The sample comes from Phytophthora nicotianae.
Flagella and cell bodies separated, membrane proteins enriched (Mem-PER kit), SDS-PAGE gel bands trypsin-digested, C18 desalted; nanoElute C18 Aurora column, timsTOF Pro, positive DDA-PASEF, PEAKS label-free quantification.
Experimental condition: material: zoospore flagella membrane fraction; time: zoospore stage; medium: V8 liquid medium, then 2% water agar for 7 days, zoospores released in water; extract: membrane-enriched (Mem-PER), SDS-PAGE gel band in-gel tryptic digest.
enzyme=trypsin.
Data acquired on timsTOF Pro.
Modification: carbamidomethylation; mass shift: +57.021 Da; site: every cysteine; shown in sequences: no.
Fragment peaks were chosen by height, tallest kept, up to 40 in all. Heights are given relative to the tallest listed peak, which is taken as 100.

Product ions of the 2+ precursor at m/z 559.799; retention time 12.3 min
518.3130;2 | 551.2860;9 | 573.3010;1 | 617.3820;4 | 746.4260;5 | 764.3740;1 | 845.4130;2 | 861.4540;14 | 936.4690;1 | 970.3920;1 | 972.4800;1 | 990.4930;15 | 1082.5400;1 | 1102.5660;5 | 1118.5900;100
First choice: KEDEVMIVR
Certainty: very high
Chemical formula: C47H83N13O16S; Share of listed intensity explained: 93%; Bonds covered: 6 of 8; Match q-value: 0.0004; Precursor neutral mass: 1117.583 Da
Identified fragments:
518.3130: y(4)
551.2860: parent-NH3^2
617.3820: y(5)
746.4260: y(6)
845.4130: b(7)
861.4540: y(7)
972.4800: y(8)-H2O
990.4930: y(8)
1118.5900: parent